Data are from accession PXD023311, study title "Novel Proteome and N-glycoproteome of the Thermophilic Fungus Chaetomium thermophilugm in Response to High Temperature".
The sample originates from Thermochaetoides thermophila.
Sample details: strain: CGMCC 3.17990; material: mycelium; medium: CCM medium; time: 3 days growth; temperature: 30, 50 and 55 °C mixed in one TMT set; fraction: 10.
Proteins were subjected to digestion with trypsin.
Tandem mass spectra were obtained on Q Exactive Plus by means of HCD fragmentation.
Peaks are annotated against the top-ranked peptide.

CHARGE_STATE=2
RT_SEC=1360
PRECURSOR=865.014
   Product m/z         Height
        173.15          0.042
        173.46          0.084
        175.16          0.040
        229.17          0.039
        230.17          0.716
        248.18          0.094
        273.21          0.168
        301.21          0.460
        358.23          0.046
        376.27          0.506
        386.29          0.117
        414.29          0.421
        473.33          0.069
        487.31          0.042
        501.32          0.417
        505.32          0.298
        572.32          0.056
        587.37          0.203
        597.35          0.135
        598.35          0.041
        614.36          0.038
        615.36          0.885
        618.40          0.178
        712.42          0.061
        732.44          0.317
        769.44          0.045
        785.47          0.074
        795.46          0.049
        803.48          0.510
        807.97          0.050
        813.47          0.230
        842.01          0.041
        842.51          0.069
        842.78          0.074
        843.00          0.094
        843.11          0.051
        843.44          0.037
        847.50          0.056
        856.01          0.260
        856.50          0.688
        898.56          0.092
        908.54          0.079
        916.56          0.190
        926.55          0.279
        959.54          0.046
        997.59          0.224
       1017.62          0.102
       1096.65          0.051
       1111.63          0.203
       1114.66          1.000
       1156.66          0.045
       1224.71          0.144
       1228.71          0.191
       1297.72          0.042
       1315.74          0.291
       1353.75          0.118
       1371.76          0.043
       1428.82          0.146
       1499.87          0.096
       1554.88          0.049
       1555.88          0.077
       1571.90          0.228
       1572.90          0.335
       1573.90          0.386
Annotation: 230.17 [tag ion]; 273.21 [a1]; 301.21 [b1]; 376.27 [y1]; 386.29 [a2]; 414.29 [b2]; 473.33 [a3]; 487.31 [y2-H2O]; 501.32 [b3]; 505.32 [y2]; 587.37 [a4]; 597.35 [b4-H2O]; 615.36 [b4]; 618.40 [y3]; 712.42 [b5]; 732.44 [y4]; 785.47 [y5-H2O]; 795.46 [b6-H2O]; 803.48 [y5]; 813.47 [b6]; 856.01 [prec-H2O^2]; 856.50 [prec-NH3^2]; 898.56 [y6-H2O]; 908.54 [b7-H2O]; 916.56 [y6]; 926.55 [b7]; 997.59 [b8]; 1017.62 [y7]; 1096.65 [y8-H2O]; 1111.63 [b9]; 1114.66 [y8]; 1224.71 [b10]; 1228.71 [y9]; 1297.72 [y10-H2O]; 1315.74 [y10]; 1353.75 [b11]; 1428.82 [y11]
ID: [TMT6plex]-ALSNPTLANIEK[TMT6plex], probability 0.99
Explained intensity: 81%
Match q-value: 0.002
Protein match: Cytochrome c oxidase polypeptide V (CTHT_0001220, G0RZ05)
Organism: Chaetomium thermophilum
Peptide ends: one end was not made by the enzyme
Order taken from the database: none